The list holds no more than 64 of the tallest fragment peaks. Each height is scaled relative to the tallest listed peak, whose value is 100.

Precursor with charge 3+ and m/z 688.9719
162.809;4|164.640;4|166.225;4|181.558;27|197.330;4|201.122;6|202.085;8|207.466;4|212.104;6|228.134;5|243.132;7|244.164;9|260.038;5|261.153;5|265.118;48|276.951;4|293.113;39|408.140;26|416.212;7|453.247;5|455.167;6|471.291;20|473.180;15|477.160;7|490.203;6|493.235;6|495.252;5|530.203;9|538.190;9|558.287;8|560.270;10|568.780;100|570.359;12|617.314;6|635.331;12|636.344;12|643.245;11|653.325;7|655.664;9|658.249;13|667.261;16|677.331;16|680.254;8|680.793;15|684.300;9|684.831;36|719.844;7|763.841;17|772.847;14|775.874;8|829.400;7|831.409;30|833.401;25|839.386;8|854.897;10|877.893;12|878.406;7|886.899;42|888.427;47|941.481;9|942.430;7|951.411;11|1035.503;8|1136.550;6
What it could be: {"YEDIC[+57.0215]PSTHNM[+31.9898]DVPNIK": "35%"}
What each peak is: 265.118 a2, 293.113 b2, 408.140 b3, 471.291 y4, 570.359 y5, 763.841 y13-H2O^2, 772.847 y13^2, 877.893 y15-H2O^2, 886.899 y15^2, 951.411 y16^2

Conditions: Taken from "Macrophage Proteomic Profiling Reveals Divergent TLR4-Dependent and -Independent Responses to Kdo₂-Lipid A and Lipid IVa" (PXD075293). The sample material stems from Mus musculus. Experimental condition: strain: immortalized bone-marrow-derived macrophages (iBMDM); material: cells; genotype: wild type; treatment: Pam3CSK4 priming then transfected Kdo2-lipid A (double stimulation); time: 6 h priming then 24 h transfection. Proteins were digested with trypsin. Instrument: LTQ Orbitrap Elite; fragmentation: HCD.